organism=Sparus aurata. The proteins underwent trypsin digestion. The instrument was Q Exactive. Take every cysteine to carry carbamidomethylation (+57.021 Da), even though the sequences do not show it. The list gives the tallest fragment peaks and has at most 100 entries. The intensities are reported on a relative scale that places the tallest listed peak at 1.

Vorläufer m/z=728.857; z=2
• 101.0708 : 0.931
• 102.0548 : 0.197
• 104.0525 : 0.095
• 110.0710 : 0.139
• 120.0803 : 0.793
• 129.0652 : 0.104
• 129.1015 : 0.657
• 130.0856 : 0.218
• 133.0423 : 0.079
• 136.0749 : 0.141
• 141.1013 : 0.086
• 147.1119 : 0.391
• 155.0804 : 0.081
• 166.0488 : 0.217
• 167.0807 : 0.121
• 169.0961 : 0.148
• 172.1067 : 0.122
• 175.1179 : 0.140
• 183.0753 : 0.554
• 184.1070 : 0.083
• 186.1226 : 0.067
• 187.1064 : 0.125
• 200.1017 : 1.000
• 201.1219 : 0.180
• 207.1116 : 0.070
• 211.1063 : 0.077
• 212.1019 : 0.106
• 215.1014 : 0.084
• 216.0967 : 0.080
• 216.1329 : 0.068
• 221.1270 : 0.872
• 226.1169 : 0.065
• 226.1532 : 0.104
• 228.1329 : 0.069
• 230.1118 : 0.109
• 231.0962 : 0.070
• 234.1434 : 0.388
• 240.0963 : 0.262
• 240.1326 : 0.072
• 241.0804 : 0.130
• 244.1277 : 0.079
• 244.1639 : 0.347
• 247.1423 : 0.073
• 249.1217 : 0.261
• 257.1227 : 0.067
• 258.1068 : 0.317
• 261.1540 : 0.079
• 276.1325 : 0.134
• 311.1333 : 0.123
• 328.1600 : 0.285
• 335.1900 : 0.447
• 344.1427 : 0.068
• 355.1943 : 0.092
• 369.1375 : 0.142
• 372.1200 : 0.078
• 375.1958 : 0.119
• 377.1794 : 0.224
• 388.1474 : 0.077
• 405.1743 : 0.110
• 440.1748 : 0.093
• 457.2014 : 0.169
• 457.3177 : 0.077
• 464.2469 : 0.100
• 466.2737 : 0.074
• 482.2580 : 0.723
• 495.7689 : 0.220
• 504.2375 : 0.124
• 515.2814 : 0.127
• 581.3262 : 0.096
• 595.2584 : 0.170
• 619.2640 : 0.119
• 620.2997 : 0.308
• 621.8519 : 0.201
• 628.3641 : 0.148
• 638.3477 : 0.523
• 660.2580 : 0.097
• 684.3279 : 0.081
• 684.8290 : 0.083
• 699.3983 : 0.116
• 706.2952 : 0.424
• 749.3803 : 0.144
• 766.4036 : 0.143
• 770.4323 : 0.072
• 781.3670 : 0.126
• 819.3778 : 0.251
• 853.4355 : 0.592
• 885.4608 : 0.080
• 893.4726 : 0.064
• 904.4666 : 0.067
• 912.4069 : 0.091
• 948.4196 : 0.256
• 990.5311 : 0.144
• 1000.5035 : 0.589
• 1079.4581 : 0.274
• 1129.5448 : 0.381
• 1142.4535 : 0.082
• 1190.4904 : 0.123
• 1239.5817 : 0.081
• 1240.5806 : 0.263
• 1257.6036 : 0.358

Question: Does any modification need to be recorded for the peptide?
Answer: No, there is none to report.

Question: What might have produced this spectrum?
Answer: AQQEFSQGVFTSK
ID confidence: firm

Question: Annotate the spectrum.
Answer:
- 147.1119: y1
- 234.1434: y2
- 335.1900: y3
- 482.2580: y4
- 581.3262: y5
- 638.3477: y6
- 766.4036: y7
- 853.4355: y8
- 1000.5035: y9
- 1129.5448: y10
- 1257.6036: y11
- 200.1017: b2
- 328.1600: b3
- 457.2014: b4
- 129.1015: y1-H2O
- 130.0856: y1-NH3
- 216.1329: y2-H2O
- 464.2469: y4-H2O
- 749.3803: y7-NH3
- 375.1958: y7-NH3++
- 1239.5817: y11-H2O
- 1240.5806: y11-NH3
- 620.2997: y11-H2O++
- 684.3279: y12-H2O++
- 183.0753: b2-NH3
- 311.1333: b3-NH3
- 440.1748: b4-NH3
- 172.1067: a2
- 216.0967: internal-SQ
- 221.1270: internal-FT-CO
- 230.1118: internal-QE-CO
- 240.0963: internal-QE-H2O
- 247.1423: internal-VF
- 249.1217: internal-FT
- 257.1227: internal-QQ
- 258.1068: internal-QE
- 405.1743: internal-QEF
- 101.0708: imm(Q)
- 102.0548: imm(E)
- 120.0803: imm(F)
- 684.8290: y12-H2O++ 13C
Apparently also in the isolation window: KPAPEEEMDDCDAALAAEPK/3 at m/z 729.66, with b2 226.1532, y2 244.1639, y5 515.2814, y6 628.3641, y7 699.3983, y8 770.4323, b7 781.3670, y9 885.4608, b8 912.4069, b10 1142.4535